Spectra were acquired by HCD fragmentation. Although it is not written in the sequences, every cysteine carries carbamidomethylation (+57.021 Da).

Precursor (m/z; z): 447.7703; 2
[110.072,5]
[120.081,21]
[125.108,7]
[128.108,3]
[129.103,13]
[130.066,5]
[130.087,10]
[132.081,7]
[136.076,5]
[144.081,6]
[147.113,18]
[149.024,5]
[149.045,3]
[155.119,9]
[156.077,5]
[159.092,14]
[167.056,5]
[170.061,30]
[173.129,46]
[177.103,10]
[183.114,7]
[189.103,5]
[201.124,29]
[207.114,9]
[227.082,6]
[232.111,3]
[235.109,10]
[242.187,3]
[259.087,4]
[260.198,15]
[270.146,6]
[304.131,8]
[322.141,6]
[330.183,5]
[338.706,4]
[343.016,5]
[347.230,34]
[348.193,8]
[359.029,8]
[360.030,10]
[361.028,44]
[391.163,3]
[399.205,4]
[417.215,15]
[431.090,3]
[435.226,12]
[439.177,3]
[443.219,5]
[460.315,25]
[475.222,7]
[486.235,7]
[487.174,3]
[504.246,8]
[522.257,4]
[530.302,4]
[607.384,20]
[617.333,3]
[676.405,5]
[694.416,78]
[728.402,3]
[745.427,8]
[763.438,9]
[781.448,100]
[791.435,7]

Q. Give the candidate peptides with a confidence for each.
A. LSSFLSLK
Estimated confidence: high
Next best: none in contention

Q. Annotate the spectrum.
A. 120.08 imm. F, 129.10 y1-H2O, 130.09 y1-NH3, 147.11 y1, 173.13 a2, 183.11 b2-H2O, 201.12 b2, 207.11 int. SF-CO, 235.11 int. SF, 242.19 y2-H2O, 260.20 y2, 270.15 b3-H2O, 304.13 int. SSF-H2O, 322.14 int. SSF, 330.18 int. SFL-H2O, 338.71 y6-H2O²⁺, 347.23 y3, 348.19 int. SFL, 417.22 b4-H2O, 435.23 b4, 460.32 y4, 530.30 b5-H2O, 607.38 y5, 617.33 b6-H2O, 676.41 y6-H2O, 694.42 y6, 763.44 y7-H2O, 781.45 y7

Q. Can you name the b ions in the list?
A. b2 and b4.